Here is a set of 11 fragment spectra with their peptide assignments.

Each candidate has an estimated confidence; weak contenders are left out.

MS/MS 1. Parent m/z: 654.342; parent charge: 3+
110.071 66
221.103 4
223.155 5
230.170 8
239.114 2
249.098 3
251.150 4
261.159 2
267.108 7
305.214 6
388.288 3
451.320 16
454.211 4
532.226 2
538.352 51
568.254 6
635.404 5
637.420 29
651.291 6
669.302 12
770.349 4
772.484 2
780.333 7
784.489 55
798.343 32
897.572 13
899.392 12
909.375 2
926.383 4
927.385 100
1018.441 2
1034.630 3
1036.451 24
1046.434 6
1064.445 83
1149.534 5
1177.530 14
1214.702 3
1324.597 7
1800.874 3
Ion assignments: 451.320 y1 +K[+304.2071] | 538.352 y2 +S | 637.420 y3 +V | 784.489 y4 +F | 897.572 y5 +I | 1034.630 y6 +H | 454.211 b1 +[+304.2071]-C[+45.9877] | 568.254 b2 +N | 669.302 b3 +T | 798.343 b4 +E | 927.385 b5 +E | 1064.445 b6 +H | 1177.530 b7 +I | 1324.597 b8 +F | 651.291 b3-H2O | 780.333 b4-H2O | 909.375 b5-H2O | 1046.434 b6-H2O | 770.349 a4 | 899.392 a5 | 1036.451 a6 | 1149.534 a7 | 223.155 internal HI-CO | 239.114 internal EH-CO | 249.098 internal EH-H2O | 251.150 internal HI | 261.159 internal IF | 267.108 internal EH | 110.071 immonium H | 305.214 intact tag
Leading candidate: [+304.2071]-C[+45.9877]NTEEHIFVSK[+304.2071] - probable, 90%
From protein: Lysosome-associated membrane glycoprotein 1 (Lamp1, P11438)

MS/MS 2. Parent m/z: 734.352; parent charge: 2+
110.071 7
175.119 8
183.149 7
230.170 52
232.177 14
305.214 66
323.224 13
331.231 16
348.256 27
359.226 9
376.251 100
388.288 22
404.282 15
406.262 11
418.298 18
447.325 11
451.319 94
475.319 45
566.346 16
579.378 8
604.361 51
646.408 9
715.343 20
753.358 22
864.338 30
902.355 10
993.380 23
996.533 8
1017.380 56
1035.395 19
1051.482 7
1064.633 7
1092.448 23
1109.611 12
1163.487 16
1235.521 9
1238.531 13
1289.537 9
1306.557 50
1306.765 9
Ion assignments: 451.319 y1 +K[+304.2071] | 566.346 y2 +D | 715.343 y3 +C[+45.9877] | 864.338 y4 +C[+45.9877] | 993.380 y5 +E | 1092.448 y6 +V | 376.251 b1 +[+304.2071]-A | 475.319 b2 +V | 604.361 b3 +E | 753.358 b4 +C[+45.9877] | 902.355 b5 +C[+45.9877] | 1017.380 b6 +D | 348.256 a1 | 447.325 a2 | 305.214 intact tag
Leading candidate: [+304.2071]-AVEC[+45.9877]C[+45.9877]DK[+304.2071] - probable, 90%
From protein: Peptidyl-prolyl cis-trans isomerase FKBP5 (Fkbp5, Q64378)

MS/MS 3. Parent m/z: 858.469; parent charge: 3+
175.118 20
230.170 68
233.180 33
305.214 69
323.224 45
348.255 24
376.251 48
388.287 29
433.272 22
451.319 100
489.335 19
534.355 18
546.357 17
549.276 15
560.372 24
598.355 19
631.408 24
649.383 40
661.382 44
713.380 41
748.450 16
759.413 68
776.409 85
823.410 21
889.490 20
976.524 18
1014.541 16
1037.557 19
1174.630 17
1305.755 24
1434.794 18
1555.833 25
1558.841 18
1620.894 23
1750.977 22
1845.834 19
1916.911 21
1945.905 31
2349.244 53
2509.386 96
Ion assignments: 175.118 y1 +R | 823.410 y6 | 376.251 b1 +(+304.21)-A | 433.272 b2 +G | 546.357 b3 +I | 661.382 b4 +D | 776.409 b5 +D | 889.490 b6 +I | 976.524 b7 +S | 1750.977 b11 | 549.276 y4-CH4SO | 759.413 y6-CH4SO | 1305.755 y8-CH4SO | 1434.794 y9-CH4SO | 1620.894 y11-CH4SO | 348.255 a1 | 305.214 intact tag
Leading candidate: (+304.21)-AGIDDISVENK(+304.21)PLYQM(+15.99)R - confident, 99%
Elemental formula: C100[13C]14H187N25[15N]4O35S
Calculated mass: 2572.3816 Da
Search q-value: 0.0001
Order not shown by the fragments: V8-K11, P12-M16

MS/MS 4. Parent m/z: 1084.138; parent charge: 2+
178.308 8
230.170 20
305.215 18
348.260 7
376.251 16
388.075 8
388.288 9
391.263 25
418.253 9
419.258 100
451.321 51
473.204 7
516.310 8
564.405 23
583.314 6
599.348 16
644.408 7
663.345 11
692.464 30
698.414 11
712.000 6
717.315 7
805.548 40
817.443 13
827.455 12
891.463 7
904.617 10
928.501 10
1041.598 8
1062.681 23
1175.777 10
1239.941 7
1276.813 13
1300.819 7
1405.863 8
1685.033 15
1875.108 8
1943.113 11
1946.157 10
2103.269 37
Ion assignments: 451.321 y1 +K(+304.21) | 564.405 y2 +L | 692.464 y3 +Q | 805.548 y4 +L | 904.617 y5 +V | 1062.681 y7 +GT | 1175.777 y8 +L | 1276.813 y9 +T | 1405.863 y10 +E | 419.258 b1 +(+304.21)-N | 516.310 b2 +P | 663.345 b3 +M(+15.99) | 891.463 b5 +VE | 599.348 b3-CH4SO | 698.414 b4-CH4SO | 827.455 b5-CH4SO | 928.501 b6-CH4SO | 1041.598 b7-CH4SO | 391.263 a1 | 473.204 internal PM(+15.99)VE | 305.215 intact tag
Leading candidate: (+304.21)-NPM(+15.99)VETLGTVLQLK(+304.21) - confident, 99%
Elemental formula: C84[13C]14H169N19[15N]4O28S
Calculated mass: 2166.2579 Da
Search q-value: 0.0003
From protein: Tyrosine-protein phosphatase non-receptor type 11 (Ptpn11, P35235)
Order not shown by the fragments: G8-T9

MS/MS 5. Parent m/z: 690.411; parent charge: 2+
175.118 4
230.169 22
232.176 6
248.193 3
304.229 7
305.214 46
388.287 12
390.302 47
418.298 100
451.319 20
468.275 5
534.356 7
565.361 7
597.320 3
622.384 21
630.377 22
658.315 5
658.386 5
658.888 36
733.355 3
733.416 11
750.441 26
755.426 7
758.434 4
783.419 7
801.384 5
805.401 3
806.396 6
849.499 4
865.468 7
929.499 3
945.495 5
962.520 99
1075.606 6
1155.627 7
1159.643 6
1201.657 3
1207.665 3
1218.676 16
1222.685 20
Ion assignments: 451.319 y1 +K(+304.21) | 565.361 y2 +N | 622.384 y3 +G | 750.441 y4 +Q | 865.468 y5 +D | 962.520 y6 +P | 418.298 b1 +(+304.21)-L | 630.377 b3 +PD | 758.434 b4 +Q | 929.499 b6 +GN | 733.416 y4-NH3 | 945.495 y6-NH3 | 390.302 a1 | 305.214 intact tag
Leading candidate: (+304.21)-LPDQGNK(+304.21) - confident, 99%
Elemental formula: C48[13C]14H104N12[15N]4O18
Calculated mass: 1378.8066 Da
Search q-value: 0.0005
From protein: Large ribosomal subunit protein mL48 (Mrpl48, Q8JZS9)
Order not shown by the fragments: none

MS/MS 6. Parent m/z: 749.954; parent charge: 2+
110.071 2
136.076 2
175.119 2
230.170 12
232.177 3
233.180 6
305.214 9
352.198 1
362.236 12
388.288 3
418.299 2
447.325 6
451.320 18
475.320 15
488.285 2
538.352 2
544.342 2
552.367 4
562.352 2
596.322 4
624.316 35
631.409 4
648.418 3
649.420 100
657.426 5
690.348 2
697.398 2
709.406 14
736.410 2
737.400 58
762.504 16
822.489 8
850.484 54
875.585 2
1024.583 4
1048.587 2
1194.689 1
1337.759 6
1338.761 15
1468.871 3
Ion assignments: 451.320 y1 +K[+304.2071] | 552.367 y2 +T | 649.420 y3 +P | 762.504 y4 +I | 875.585 y5 +I | 1024.583 y6 +C[+45.9877] | 362.236 b1 +[+304.2071]-G | 475.320 b2 +L | 624.316 b3 +C[+45.9877] | 737.400 b4 +I | 850.484 b5 +I | 1048.587 b7 +PT | 631.409 y3-H2O | 447.325 a2 | 596.322 a3 | 709.406 a4 | 822.489 a5 | 305.214 intact tag
Leading candidate: [+304.2071]-GLC[+45.9877]IIPTK[+304.2071] - probable, 90%
From protein: Xanthine dehydrogenase/oxidase (Xdh, Q00519)

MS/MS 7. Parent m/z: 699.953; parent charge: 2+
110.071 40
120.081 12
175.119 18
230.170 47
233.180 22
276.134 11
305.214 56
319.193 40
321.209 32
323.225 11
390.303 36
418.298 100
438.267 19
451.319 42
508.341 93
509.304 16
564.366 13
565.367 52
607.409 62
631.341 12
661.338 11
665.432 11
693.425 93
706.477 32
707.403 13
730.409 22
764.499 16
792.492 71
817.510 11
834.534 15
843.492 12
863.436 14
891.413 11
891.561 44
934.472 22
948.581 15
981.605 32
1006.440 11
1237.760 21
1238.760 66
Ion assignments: 451.319 y1 +K(+304.21) | 508.341 y2 +G | 607.409 y3 +V | 706.477 y4 +V | 834.534 y5 +Q | 981.605 y6 +F | 418.298 b1 +(+304.21)-L | 565.367 b2 +F | 693.425 b3 +Q | 792.492 b4 +V | 891.561 b5 +V | 948.581 b6 +G | 817.510 y5-NH3 | 390.303 a1 | 665.432 a3 | 764.499 a4 | 276.134 internal FQ | 120.081 immonium F | 305.214 intact tag
Leading candidate: (+304.21)-LFQVVGK(+304.21) - confident, 99%
Elemental formula: C54[13C]14H113N11[15N]4O15
Calculated mass: 1397.8892 Da
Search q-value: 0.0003
From protein: Endosomal/lysosomal proton channel TMEM175 (Tmem175, Q9CXY1)
Order not shown by the fragments: none

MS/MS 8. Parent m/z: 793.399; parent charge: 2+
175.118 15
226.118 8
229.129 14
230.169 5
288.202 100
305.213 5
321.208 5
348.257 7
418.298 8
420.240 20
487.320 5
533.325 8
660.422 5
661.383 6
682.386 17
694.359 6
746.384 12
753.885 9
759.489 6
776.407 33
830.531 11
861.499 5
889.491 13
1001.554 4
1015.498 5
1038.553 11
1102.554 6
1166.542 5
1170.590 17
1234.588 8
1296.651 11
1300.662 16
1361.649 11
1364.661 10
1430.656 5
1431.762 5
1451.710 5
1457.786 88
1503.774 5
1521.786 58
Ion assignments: 175.118 y1 +R | 288.202 y2 +L | 1166.542 y9 | 420.240 b1 +(+304.21)-D | 533.325 b2 +L | 661.383 b3 +Q | 776.407 b4 +D | 889.491 b5 +L | 746.384 y6-CH4SO | 1102.554 y9-CH4SO | 1234.588 b8-CH4SO | 861.499 a5 | 305.213 intact tag
Leading candidate: (+304.21)-DLQDLM(+15.99)M(+15.99)DLR - confident, 99%
Elemental formula: C59[13C]7H113N15[15N]2O23S2
Calculated mass: 1584.7812 Da
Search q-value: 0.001
From protein: Mitochondrial potassium channel (Ccdc51, Q3URS9)
Order not shown by the fragments: M6-D8

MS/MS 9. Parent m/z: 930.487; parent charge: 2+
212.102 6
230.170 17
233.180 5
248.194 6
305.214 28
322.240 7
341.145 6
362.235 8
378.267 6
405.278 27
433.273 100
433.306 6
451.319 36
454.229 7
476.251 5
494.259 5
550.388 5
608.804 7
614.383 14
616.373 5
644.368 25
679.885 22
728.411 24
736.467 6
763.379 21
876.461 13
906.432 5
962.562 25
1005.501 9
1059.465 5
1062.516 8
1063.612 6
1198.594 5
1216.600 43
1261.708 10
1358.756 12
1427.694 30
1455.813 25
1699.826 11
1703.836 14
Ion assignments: 451.319 y1 +K[+304.2071] | 614.383 y2 +Y | 763.379 y3 +C[+45.9877] | 876.461 y4 +L | 1005.501 y5 +E | 1216.600 y8 +PGG | 608.804 y8 2+ | 1427.694 y10 +PN | 433.273 b1 +[+304.2071]-Q | 644.368 b3 +PN | 433.306 y1-H2O | 1198.594 y8-H2O | 405.278 a1 | 616.373 a3 | 212.102 internal PN | 341.145 internal PGGE | 454.229 internal PGGEL | 305.214 intact tag
Leading candidate: [+304.2071]-QPNPGGELC[+45.9877]YK[+304.2071] - probable, 90%
From protein: Tubulin--tyrosine ligase-like protein 12 (Ttll12, Q3UDE2)

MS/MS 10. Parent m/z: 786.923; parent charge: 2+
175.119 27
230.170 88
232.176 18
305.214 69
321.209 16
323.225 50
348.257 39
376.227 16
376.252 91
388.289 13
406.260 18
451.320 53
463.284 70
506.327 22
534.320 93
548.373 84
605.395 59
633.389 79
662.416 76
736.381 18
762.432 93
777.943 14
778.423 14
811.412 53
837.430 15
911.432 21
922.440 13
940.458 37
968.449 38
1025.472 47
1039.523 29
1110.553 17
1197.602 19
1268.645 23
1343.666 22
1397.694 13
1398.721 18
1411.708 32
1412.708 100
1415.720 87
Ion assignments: 451.320 y1 +K[+304.2071] | 548.373 y2 +P | 605.395 y3 +G | 662.416 y4 +G | 811.412 y5 +C[+45.9877] | 940.458 y6 +E | 1039.523 y7 +V | 1110.553 y8 +A | 1197.602 y9 +S | 376.252 b1 +[+304.2071]-A | 463.284 b2 +S | 534.320 b3 +A | 633.389 b4 +V | 762.432 b5 +E | 911.432 b6 +C[+45.9877] | 968.449 b7 +G | 1025.472 b8 +G | 922.440 y6-H2O | 348.257 a1 | 506.327 a3 | 305.214 intact tag
Leading candidate: [+304.2071]-ASAVEC[+45.9877]GGPK[+304.2071] - probable, 90%
From protein: Rab-3A-interacting protein (Rab3ip, Q68EF0)

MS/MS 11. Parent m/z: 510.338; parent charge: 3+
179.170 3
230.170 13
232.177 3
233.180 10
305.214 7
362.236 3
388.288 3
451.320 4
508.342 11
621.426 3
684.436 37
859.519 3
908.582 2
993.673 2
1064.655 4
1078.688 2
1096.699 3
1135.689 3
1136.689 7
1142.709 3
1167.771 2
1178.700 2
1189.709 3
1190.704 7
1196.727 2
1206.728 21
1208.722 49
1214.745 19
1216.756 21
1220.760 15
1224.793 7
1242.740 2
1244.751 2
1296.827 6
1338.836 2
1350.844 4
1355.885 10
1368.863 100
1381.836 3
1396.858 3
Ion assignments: 451.320 y1 +K(+304.21) | 508.342 y2 +G | 621.426 y3 +L | 1167.771 y6 +GK(+304.21)G | 362.236 b1 +(+304.21)-G | 908.582 b4 +GK(+304.21)G | 1078.688 b6 +LG | 305.214 intact tag
Leading candidate: (+304.21)-GGK(+304.21)GLGK(+304.21) - probable, 90%
Elemental formula: C50[13C]21H124N12[15N]6O17
Calculated mass: 1527.9918 Da
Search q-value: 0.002
From protein: Histone H4 (H4c1, P62806)
Order not shown by the fragments: G2-G4

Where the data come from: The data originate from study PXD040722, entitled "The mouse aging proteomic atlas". Organism of origin: Mus musculus. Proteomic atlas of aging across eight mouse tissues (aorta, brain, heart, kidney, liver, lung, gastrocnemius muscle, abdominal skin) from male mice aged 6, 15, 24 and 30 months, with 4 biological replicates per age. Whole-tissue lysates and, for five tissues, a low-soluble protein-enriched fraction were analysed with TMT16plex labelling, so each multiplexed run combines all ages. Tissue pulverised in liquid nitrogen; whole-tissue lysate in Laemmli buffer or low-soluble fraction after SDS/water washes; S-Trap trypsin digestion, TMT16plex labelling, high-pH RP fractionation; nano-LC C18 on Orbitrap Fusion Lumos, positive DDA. Protease for the digest: trypsin. The instrument used was Orbitrap Fusion Lumos.